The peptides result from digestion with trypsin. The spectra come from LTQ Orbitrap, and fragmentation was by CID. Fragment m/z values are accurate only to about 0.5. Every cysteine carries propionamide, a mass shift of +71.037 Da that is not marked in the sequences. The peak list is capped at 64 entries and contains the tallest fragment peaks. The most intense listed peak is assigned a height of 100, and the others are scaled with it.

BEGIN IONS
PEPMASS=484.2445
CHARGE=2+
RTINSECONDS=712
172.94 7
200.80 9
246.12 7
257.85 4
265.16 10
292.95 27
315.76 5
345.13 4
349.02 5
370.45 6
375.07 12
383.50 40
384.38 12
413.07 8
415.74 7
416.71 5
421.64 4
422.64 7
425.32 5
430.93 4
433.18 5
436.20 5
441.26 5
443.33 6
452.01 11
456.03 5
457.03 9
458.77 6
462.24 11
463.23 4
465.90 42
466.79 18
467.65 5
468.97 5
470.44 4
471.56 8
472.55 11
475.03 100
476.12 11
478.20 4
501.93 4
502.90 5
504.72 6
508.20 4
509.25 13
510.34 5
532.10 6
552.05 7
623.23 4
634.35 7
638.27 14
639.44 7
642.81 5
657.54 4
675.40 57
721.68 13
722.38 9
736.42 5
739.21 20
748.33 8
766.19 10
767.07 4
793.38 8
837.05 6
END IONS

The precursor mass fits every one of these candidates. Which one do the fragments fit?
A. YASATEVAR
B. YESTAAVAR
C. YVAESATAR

B fits best.

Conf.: high
Ions assigned: 475.03 prec-H2O++, 675.40 y_7, 292.95 b_2, 265.16 a_2, 722.38 b_7, 793.38 b_8, 246.12 y_2, 345.13 y_3, 623.23 b_6